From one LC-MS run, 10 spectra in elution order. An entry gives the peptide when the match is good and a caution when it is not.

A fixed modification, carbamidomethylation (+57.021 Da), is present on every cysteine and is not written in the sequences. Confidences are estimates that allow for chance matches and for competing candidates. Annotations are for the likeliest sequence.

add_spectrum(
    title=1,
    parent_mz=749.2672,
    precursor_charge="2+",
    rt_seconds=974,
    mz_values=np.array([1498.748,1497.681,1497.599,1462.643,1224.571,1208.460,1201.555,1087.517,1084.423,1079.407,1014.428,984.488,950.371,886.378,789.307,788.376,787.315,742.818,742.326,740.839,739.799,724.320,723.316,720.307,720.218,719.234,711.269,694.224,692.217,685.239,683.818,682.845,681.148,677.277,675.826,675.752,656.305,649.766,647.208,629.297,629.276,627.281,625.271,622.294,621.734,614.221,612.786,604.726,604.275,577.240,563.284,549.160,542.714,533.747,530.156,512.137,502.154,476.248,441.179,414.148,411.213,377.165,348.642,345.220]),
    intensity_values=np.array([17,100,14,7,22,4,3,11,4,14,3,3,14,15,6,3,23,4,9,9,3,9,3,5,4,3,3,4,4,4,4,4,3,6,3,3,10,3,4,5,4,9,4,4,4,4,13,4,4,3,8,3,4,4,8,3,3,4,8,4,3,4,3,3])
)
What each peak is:
441.179,y(3)
627.281,y(5)
787.315,y(6)
950.371,y(7)
1079.407,y(8)
1208.460,y(9)
604.726,y(9)++
476.248,y(4)-CH4SO
563.284,y(5)-CH4SO
723.316,y(6)-CH4SO
886.378,y(7)-CH4SO
675.752,y(10)-H2O++
530.156,b(4)-H2O
Putative peptide: ECEEYCSVM(+15.99)M(+15.99)K, secure

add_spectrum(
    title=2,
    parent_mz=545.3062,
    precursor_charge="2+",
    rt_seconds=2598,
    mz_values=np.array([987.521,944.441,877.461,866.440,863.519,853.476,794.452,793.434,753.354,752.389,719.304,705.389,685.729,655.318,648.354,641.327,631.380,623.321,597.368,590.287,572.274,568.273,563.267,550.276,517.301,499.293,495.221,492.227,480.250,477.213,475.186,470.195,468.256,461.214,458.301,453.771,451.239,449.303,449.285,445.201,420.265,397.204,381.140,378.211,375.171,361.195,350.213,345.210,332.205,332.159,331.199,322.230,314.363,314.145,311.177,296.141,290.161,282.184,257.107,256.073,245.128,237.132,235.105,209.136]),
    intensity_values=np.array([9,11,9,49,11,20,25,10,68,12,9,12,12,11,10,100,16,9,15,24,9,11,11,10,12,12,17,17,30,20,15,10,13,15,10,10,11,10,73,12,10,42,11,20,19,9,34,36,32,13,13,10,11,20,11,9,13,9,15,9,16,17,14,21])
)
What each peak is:
397.204,y(3)
641.327,y(5)
853.476,y(7)
237.132,b(2)
350.213,b(3)
449.285,b(4)
623.321,y(5)-H2O
468.256,y(8)-NH3++
332.205,b(3)-H2O
209.136,a(2)
322.230,a(3)
314.145,internal PFS-H2O
332.159,internal PFS
495.221,internal PFSY
Putative peptide: HVLVPFSYK, probable

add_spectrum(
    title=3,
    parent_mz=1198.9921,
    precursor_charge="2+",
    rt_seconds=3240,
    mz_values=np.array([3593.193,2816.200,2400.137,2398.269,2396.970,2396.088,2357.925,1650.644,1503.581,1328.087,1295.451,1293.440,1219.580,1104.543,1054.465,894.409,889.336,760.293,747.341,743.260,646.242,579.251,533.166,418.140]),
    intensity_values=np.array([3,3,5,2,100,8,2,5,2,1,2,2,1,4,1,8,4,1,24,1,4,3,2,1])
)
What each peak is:
579.251,y(5)
747.341,y(7)
894.409,y(8)
1104.543,y(10)
1219.580,y(11)
1054.465,y(18)++
418.140,b(3)
533.166,b(4)
646.242,b(5)
760.293,b(6)
889.336,b(7)
1293.440,b(10)
1503.581,b(12)
1650.644,b(13)
743.260,b(6)-NH3
2396.970,precursor
Putative peptide: CEQDINECEDPIFPAGCSQK, secure

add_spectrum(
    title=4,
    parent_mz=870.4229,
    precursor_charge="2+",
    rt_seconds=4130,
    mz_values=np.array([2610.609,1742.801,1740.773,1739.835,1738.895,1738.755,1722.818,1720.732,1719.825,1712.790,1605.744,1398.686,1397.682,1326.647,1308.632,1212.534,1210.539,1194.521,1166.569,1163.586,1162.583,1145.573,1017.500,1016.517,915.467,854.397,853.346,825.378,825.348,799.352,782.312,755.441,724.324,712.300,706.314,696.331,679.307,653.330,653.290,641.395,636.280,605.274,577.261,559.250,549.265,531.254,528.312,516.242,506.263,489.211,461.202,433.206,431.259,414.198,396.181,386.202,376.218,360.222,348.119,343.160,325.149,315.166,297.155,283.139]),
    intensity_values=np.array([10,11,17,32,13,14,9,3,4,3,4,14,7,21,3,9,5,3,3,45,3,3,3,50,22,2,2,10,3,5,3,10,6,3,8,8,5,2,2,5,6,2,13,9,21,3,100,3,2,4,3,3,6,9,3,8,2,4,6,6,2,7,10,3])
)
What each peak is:
360.222,y(3)
431.259,y(4)
528.312,y(5)
641.395,y(6)
755.441,y(7)
915.467,y(8)
1016.517,y(9)
1163.586,y(10)
1326.647,y(11)
1397.682,y(12)
343.160,b(4)
414.198,b(5)
577.261,b(6)
724.324,b(7)
825.378,b(8)
1212.534,b(11)
1145.573,y(10)-H2O
1308.632,y(11)-H2O
325.149,b(4)-H2O
559.250,b(6)-H2O
706.314,b(7)-H2O
1194.521,b(11)-H2O
315.166,a(4)
386.202,a(5)
549.265,a(6)
696.331,a(7)
1739.835,precursor
283.139,internal PAN
489.211,internal TCNI
Putative peptide: GDGIAYFTCNIPANVK, secure

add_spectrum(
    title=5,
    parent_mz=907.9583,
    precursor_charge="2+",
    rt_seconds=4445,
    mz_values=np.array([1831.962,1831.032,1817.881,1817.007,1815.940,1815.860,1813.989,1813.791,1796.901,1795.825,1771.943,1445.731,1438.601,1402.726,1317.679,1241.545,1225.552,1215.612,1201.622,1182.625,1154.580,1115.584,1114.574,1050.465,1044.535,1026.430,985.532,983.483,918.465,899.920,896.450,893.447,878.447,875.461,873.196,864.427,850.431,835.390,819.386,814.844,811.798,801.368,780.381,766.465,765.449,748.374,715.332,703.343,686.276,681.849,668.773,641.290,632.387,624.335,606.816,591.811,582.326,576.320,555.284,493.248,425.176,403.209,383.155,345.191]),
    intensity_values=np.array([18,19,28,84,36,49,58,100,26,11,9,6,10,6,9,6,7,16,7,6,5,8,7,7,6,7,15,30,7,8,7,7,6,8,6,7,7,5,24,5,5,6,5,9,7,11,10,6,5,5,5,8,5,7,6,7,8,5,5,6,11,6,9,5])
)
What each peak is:
765.449,y(7)
985.532,y(9)
1114.574,y(10)
1215.612,y(11)
1445.731,y(13)
1050.465,b(10)
1115.584,y(10) isotope
Putative peptide: GNVVETTEGYLAYSAIK, probable

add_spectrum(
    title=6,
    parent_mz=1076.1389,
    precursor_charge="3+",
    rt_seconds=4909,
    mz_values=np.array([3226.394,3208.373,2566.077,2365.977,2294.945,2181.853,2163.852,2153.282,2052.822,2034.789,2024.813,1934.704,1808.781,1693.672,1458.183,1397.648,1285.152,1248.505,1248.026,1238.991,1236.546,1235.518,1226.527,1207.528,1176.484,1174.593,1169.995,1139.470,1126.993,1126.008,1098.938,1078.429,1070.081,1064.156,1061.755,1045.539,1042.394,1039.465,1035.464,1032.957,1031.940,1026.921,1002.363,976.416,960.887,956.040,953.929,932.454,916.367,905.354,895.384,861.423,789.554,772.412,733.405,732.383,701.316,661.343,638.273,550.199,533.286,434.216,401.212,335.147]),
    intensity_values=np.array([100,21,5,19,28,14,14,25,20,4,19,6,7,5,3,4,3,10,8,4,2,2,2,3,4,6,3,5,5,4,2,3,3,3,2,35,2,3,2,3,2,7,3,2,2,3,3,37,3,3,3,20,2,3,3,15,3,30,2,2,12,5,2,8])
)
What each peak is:
335.147,y(2)
434.216,y(3)
533.286,y(4)
661.343,y(5)
732.383,y(6)
861.423,y(7)
932.454,y(8)
1045.539,y(9)
1174.593,y(10)
953.929,y(16)++
1032.957,y(18)++
1126.008,y(19)++
976.416,b(8)
905.354,b(15)++
2052.822,b(17)
1026.921,b(17)++
2181.853,b(18)
2294.945,b(19)
2365.977,b(20)
1248.026,b(21)++
2566.077,b(22)
895.384,y(15)-H2O++
701.316,b(12)-H2O++
2034.789,b(17)-H2O
2163.852,b(18)-H2O
1139.470,b(19)-NH3++
1238.991,b(21)-H2O++
2024.813,a(17)
3226.394,precursor
Putative peptide: VEFYHDGQWGTVCDDGWELAEAQVVCR, secure

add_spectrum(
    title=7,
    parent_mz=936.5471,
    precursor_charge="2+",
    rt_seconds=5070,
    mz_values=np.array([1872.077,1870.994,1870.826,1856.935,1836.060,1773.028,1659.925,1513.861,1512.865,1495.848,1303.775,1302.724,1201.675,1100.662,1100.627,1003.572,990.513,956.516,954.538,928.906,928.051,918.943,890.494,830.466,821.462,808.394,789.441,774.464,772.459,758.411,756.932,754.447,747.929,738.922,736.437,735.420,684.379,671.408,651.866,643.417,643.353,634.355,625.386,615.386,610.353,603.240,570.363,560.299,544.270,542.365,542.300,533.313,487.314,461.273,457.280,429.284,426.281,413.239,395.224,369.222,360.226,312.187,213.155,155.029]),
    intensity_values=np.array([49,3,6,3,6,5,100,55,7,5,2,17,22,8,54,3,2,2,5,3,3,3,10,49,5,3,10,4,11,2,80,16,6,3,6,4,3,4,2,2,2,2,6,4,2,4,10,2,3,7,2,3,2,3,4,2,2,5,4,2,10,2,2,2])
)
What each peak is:
615.386,y(5)
789.441,y(7)
890.494,y(8)
1003.572,y(9)
1100.627,y(10)
1201.675,y(11)
1302.724,y(12)
651.866,y(12)++
1512.865,y(14)
756.932,y(14)++
1659.925,y(15)
830.466,y(15)++
360.226,b(3)
457.280,b(4)
570.363,b(5)
671.408,b(6)
772.459,b(7)
542.300,y(10)-NH3++
643.353,y(12)-NH3++
747.929,y(14)-H2O++
821.462,y(15)-H2O++
754.447,b(7)-H2O
429.284,a(4)
542.365,a(5)
643.417,a(6)
1872.077,precursor
413.239,internal PITT
Putative peptide: VLFPITTPLTSSQLQVK, secure

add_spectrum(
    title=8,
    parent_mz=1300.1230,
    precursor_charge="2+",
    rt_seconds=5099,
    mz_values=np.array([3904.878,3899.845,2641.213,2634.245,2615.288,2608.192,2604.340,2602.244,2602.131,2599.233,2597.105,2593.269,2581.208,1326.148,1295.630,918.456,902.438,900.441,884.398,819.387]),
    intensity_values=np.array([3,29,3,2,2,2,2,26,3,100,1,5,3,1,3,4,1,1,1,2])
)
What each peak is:
884.398,y(8)
819.387,b(7)
918.456,b(8)
900.441,b(8)-H2O
2599.233,precursor
Putative peptide: FSVENLEVGPSLQISDTTFSDEGK, uncertain

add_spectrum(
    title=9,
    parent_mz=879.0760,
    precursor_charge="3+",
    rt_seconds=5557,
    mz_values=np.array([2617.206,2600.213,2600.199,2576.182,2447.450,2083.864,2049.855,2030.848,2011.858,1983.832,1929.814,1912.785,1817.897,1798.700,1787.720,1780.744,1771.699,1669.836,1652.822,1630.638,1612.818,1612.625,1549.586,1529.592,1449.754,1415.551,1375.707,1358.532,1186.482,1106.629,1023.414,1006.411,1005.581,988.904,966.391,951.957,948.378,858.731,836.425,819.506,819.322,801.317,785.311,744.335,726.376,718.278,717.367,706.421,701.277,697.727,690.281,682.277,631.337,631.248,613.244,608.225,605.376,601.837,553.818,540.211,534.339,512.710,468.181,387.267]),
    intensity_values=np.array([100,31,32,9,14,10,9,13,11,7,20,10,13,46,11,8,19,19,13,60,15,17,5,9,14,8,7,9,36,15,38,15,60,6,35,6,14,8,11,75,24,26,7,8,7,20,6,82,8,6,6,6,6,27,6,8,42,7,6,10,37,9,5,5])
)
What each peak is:
387.267,y(3)
534.339,y(4)
605.376,y(5)
706.421,y(6)
819.506,y(7)
1005.581,y(8)
1106.629,y(9)
553.818,y(9)++
1449.754,y(13)
1612.818,y(14)
1669.836,y(15)
468.181,b(5)
631.248,b(6)
718.278,b(7)
819.322,b(8)
966.391,b(9)
1023.414,b(10)
1186.482,b(11)
1358.532,b(13)
1415.551,b(14)
1529.592,b(15)
1630.638,b(16)
1929.814,b(18)
2030.848,b(19)
601.837,y(10)-H2O++
1375.707,y(12)-NH3
1652.822,y(15)-NH3
613.244,b(6)-H2O
801.317,b(8)-H2O
948.378,b(9)-H2O
1612.625,b(16)-H2O
1798.700,b(17)-H2O
1912.785,b(18)-NH3
2083.864,b(20)-H2O
690.281,a(7)
Putative peptide: HSDGAYSTFGYGDGNTWLTAFVLR, secure

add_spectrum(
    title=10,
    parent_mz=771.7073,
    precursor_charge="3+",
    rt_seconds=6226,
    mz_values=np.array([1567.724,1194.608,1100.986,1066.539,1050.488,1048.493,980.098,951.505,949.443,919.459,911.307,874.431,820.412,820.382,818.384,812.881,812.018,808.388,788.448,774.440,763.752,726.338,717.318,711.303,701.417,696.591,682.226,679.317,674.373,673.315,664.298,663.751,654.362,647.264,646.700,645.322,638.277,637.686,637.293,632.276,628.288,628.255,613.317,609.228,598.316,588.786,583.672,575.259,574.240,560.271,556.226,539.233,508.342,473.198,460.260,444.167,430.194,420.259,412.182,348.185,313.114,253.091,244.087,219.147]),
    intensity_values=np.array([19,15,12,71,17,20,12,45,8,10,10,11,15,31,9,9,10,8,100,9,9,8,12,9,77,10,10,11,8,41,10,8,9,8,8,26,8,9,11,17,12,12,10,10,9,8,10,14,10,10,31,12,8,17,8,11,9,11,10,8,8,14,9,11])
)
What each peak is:
701.417,y(7)
788.448,y(8)
951.505,y(9)
1066.539,y(10)
1194.608,y(11)
574.240,b(6)
673.315,b(7)
820.382,b(8)
919.459,b(9)
1048.493,b(10)
645.322,a(7)
430.194,internal SENV
Putative peptide: VGSSENVFVEAQDYSGGDLIVK, probable

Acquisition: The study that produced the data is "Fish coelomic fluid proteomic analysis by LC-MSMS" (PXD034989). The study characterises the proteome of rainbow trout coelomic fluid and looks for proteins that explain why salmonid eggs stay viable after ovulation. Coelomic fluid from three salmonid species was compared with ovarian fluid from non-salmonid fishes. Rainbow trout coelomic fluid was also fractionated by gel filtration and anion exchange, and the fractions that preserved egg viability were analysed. The digest was prepared with trypsin. Note that the instrument was timsTOF Pro.